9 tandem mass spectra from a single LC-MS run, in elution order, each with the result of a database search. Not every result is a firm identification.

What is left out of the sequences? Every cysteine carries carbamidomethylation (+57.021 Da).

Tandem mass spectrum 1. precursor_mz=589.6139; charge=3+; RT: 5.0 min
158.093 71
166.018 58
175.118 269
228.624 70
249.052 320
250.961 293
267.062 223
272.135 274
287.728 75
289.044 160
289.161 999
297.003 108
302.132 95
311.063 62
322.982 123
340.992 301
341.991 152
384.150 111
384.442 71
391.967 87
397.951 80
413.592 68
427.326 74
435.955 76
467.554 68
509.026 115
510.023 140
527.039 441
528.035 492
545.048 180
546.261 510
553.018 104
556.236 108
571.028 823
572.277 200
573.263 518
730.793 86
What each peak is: nothing assigned
Candidate: unknown

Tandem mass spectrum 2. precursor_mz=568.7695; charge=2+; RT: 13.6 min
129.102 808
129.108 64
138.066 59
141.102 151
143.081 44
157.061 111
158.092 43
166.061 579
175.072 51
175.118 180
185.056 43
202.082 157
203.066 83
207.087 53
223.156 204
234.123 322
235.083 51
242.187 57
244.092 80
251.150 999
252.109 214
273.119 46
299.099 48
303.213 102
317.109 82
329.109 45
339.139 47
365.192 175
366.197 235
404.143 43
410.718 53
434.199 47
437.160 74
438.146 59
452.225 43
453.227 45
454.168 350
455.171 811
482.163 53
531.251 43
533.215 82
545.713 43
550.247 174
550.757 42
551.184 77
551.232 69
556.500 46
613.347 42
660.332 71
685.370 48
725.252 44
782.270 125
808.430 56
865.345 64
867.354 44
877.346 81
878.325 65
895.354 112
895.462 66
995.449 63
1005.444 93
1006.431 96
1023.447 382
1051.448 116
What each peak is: nothing assigned
Candidate: not identified

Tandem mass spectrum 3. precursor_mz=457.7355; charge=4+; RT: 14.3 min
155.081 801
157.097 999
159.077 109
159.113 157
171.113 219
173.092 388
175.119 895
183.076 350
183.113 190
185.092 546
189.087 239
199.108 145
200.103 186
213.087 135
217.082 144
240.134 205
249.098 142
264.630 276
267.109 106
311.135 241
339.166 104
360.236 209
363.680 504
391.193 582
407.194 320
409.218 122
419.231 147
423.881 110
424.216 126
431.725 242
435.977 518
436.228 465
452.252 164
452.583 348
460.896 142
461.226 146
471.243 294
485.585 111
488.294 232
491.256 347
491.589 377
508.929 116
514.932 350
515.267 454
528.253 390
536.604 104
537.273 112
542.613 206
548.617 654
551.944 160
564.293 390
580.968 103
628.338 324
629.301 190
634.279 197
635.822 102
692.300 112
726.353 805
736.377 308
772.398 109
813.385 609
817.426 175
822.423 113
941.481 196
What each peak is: 175.119 y(1) +R | 391.193 y(3) +SE | 528.253 y(4) +H | 264.630 y(4)++ | 629.301 y(5) +T | 726.353 y(6) +P | 363.680 y(6)++ | 813.385 y(7) +S | 407.194 y(7)++ | 941.481 y(8) +K | 471.243 y(8)++ | 564.293 y(10)++ +SV | 628.338 y(11)++ +K | 419.231 y(11)+++ | 736.377 y(13)++ +SE | 491.256 y(13)+++ | 514.932 y(14)+++ +A | 822.423 y(15)++ +T | 548.617 y(15)+++ | 580.968 y(16)+++ +P | 435.977 y(16)++++ | 185.092 b(2) +SP | 508.929 b(15)+++ | 551.944 b(16)+++ +E | 339.166 b(4)-H2O | 157.097 a(2) | 155.081 int. TA-H2O | 159.077 int. AS | 171.113 int. PT-CO | 173.092 int. TA | 189.087 int. SE-CO | 199.108 int. PT | 217.082 int. SE | 436.228 y(16)++++ 13C | 491.589 y(13)+++ 13C | 515.267 y(14)+++ 13C
Candidate: SPTASEKSVKSPTHSER [near certain]

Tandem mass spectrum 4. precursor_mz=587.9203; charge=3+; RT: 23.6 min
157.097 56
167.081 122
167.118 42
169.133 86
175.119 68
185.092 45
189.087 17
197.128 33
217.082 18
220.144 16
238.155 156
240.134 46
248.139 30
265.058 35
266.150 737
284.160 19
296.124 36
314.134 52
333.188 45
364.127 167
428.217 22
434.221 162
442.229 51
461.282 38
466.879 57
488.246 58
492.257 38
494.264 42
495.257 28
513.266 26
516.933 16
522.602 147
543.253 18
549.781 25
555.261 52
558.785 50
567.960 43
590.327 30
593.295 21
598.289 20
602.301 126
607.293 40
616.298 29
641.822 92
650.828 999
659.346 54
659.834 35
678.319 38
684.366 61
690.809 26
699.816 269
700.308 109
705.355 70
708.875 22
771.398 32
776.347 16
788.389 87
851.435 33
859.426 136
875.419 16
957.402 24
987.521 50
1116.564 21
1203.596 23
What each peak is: 175.119 y(1) +R | 333.188 y(3) +SA | 461.282 y(4) +K | 590.327 y(5) +E | 957.402 y(8) +AES(+79.97) | 543.253 y(9)++ +K | 699.816 y(12)++ +PSE | 466.879 y(12)+++ | 265.058 b(2) +S(+79.97)P | 364.127 b(3) +V | 659.346 y(6)-H3PO4 | 788.389 y(7)-H3PO4 | 859.426 y(8)-H3PO4 | 987.521 y(9)-H3PO4 | 494.264 y(9)-H3PO4++ | 1116.564 y(10)-H3PO4 | 558.785 y(10)-H3PO4++ | 1203.596 y(11)-H3PO4 | 602.301 y(11)-H3PO4++ | 650.828 y(12)-H3PO4++ | 690.809 y(12)-H2O++ | 167.081 b(2)-H3PO4 | 266.150 b(3)-H3PO4 | 555.261 precursor-H3PO4+++ | 157.097 int. PS-CO | 169.133 int. PV-CO | 185.092 int. PS | 189.087 int. SE-CO | 197.128 int. PV | 217.082 int. SE | 284.160 int. VPS | 296.124 int. PSE-H2O | 314.134 int. PSE | 442.229 int. PSEK | 513.266 int. PSEKA
Candidate: S(+79.97)PVPSEKAES(+79.97)EKSAR [near certain]

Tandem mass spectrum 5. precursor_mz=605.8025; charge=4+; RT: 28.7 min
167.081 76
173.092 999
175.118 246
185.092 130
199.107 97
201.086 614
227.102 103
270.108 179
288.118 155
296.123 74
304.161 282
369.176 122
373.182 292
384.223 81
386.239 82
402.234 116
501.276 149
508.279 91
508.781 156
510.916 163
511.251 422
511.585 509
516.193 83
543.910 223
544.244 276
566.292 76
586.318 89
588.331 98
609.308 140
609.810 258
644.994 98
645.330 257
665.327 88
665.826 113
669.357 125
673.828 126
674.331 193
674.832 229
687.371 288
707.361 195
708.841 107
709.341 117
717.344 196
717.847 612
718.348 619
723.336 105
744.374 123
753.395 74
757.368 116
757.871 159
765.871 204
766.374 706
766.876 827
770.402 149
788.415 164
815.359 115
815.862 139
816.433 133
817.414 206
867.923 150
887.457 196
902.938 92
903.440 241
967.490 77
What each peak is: nothing assigned
Candidate: no confident match

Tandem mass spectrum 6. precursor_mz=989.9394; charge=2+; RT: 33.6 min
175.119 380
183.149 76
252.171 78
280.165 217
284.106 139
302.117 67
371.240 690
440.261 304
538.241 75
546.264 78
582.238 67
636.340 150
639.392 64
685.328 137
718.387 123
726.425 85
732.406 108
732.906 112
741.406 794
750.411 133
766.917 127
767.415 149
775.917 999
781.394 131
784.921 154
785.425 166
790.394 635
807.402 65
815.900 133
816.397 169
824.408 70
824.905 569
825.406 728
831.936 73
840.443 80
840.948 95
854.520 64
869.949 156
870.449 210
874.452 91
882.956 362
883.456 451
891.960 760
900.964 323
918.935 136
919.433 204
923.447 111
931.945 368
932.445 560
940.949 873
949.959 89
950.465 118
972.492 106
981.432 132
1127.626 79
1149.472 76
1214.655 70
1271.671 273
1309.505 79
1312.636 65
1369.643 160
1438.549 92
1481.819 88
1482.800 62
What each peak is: 175.119 y(1) +R | 371.240 y(3) +PV | 538.241 y(4) +S(+79.97) | 824.408 y(7) +SAK | 1312.636 y(12) | 1369.643 y(13) +G | 685.328 y(13)++ | 790.394 y(15)++ +PI | 440.261 y(4)-H3PO4 | 639.392 y(6)-H3PO4 | 726.425 y(7)-H3PO4 | 854.520 y(8)-H3PO4 | 1127.626 y(11)-H3PO4 | 1214.655 y(12)-H3PO4 | 1271.671 y(13)-H3PO4 | 636.340 y(13)-H3PO4++ | 1481.819 y(15)-H3PO4 | 741.406 y(15)-H3PO4++ | 781.394 y(15)-H2O++ | 824.905 y(16)-H3PO4++ | 302.117 b(3)-H3PO4 | 940.949 precursor-H3PO4++ | 981.432 precursor-NH3++ | 825.406 y(16)-H3PO4++ 13C
Candidate: MTS(+79.97)PIGSGSEKSAKS(+79.97)PVR [very likely]; alternatively MT(+79.97)SPIGSGSEKSAKS(+79.97)PVR [long shot]
The peaks do not settle the modification site.

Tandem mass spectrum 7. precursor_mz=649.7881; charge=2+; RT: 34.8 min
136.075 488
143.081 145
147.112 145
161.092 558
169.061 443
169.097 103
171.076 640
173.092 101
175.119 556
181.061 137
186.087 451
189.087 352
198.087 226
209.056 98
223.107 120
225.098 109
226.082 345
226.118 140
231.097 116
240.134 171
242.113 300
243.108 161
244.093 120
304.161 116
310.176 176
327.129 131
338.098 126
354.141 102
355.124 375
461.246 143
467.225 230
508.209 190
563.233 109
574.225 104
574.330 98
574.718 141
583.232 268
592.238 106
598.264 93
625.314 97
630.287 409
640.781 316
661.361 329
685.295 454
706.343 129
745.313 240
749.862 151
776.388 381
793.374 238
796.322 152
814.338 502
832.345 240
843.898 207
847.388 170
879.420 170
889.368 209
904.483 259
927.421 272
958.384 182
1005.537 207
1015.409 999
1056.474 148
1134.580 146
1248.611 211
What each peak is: 147.112 y(1) +K | 310.176 y(2) +Y | 598.264 y(4) +CQ | 685.295 y(5) +S | 814.338 y(6) +E | 927.421 y(7) +L | 243.108 b(2) +QN | 796.322 y(6)-H2O | 225.098 b(2)-H2O | 226.082 b(2)-NH3 | 354.141 b(3)-H2O | 355.124 b(3)-NH3 | 467.225 b(4)-H2O | 640.781 precursor-H2O++ | 136.075 imm Y
Candidate: QNELESCQYK [near certain]

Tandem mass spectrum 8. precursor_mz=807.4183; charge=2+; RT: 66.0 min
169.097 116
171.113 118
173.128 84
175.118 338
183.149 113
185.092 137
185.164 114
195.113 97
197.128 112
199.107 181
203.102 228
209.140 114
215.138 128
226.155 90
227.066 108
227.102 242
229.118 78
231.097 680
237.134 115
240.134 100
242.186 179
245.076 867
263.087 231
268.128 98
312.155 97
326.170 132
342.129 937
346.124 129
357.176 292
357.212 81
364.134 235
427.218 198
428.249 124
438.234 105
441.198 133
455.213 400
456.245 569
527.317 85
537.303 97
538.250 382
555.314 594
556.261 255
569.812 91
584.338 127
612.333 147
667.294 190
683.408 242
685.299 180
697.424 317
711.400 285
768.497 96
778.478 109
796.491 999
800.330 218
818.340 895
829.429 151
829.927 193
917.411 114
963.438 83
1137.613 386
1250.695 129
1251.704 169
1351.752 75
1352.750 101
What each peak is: nothing assigned
Candidate: no peptide assigned

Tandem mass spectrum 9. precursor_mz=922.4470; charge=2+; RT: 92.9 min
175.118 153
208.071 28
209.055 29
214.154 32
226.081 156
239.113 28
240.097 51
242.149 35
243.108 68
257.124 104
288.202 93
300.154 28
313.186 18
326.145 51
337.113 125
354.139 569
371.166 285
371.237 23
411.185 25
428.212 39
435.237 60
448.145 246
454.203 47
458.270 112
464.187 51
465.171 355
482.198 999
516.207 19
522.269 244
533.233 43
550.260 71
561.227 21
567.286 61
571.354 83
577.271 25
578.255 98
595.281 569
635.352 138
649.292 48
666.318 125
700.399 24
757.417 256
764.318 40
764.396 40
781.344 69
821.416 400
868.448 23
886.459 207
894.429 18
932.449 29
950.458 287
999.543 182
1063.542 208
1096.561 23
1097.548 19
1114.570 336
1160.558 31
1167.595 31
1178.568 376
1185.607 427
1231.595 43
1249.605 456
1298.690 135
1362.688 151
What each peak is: 175.118 y(1) +R | 288.202 y(2) +L | 435.237 y(3) +M(+15.99) | 522.269 y(4) +S | 635.352 y(5) +I | 764.396 y(6) +E | 821.416 y(7) +G | 950.458 y(8) +E | 1063.542 y(9) +L | 1178.568 y(10) +D | 1249.605 y(11) +A | 1362.688 y(12) +L | 226.081 b(2) +(-17.03)-QN | 354.139 b(3) +Q | 482.198 b(4) +Q | 595.281 b(5) +L | 666.318 b(6) +A | 781.344 b(7) +D | 894.429 b(8) +L | 371.237 y(3)-CH4SO | 458.270 y(4)-CH4SO | 571.354 y(5)-CH4SO | 700.399 y(6)-CH4SO | 757.417 y(7)-CH4SO | 886.459 y(8)-CH4SO | 932.449 y(8)-H2O | 999.543 y(9)-CH4SO | 1114.570 y(10)-CH4SO | 1160.558 y(10)-H2O | 1185.607 y(11)-CH4SO | 1231.595 y(11)-H2O | 1298.690 y(12)-CH4SO | 208.071 b(2)-H2O | 209.055 b(2)-NH3 | 337.113 b(3)-NH3 | 464.187 b(4)-H2O | 465.171 b(4)-NH3 | 577.271 b(5)-H2O | 578.255 b(5)-NH3 | 649.292 b(6)-NH3 | 764.318 b(7)-NH3 | 326.145 a(3) | 454.203 a(4) | 567.286 a(5) | 214.154 int. QL-CO | 242.149 int. QL | 243.108 int. NQ | 257.124 int. QQ | 300.154 int. LAD | 313.186 int. QLA | 371.166 int. NQQ | 428.212 int. QLAD
Candidate: (-17.03)-QNQQLADLEGEISM(+15.99)LR [near certain]

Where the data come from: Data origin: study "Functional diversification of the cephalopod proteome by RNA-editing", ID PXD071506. Species listed for the study: Homo sapiens and Doryteuthis pealeii. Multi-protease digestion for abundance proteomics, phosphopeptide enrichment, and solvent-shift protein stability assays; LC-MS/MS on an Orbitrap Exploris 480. Proteins were digested with trypsin. The mass spectrometer used was Orbitrap Exploris 480, with HCD as the fragmentation method.